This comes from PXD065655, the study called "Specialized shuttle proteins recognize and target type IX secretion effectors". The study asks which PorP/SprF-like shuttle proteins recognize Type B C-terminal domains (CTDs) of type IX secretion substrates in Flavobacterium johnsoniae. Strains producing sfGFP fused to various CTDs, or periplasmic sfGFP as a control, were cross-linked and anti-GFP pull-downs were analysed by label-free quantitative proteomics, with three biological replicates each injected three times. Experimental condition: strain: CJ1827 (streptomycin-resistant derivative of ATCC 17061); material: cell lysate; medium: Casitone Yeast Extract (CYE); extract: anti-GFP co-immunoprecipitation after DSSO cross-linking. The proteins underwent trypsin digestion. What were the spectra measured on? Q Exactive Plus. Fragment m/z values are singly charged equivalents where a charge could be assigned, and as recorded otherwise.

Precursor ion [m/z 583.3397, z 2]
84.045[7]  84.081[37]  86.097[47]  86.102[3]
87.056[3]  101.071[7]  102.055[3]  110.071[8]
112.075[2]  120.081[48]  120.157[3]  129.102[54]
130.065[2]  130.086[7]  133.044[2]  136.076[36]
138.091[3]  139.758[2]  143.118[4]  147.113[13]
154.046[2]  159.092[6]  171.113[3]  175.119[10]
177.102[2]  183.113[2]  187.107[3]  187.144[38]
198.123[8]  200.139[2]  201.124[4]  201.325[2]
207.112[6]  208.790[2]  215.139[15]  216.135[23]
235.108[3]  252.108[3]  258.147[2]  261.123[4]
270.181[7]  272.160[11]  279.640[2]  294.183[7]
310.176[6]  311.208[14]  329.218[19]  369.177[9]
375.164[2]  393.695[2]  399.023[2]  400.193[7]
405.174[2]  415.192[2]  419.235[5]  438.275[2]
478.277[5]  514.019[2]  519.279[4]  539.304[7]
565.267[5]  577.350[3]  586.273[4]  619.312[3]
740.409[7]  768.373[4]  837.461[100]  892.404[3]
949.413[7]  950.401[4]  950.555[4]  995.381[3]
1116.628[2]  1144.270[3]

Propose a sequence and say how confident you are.
SKLPYVVFGR 98%

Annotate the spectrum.
84.081 immonium K-NH3; 86.097 immonium L/I; 120.081 immonium F; 136.076 immonium Y; 175.119 y1; 198.123 b2-H2O; 216.135 b2; 261.123 internal PY; 311.208 b3-H2O; 329.218 b3; 419.235 y7++; 478.277 y4; 577.350 y5; 740.409 y6; 837.461 y7; 950.555 y8

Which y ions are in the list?
y1, y4, y5, y6, y7 and y8.

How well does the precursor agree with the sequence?
Using the theoretical m/z of 583.3400, one obtains an error of -0.6 ppm.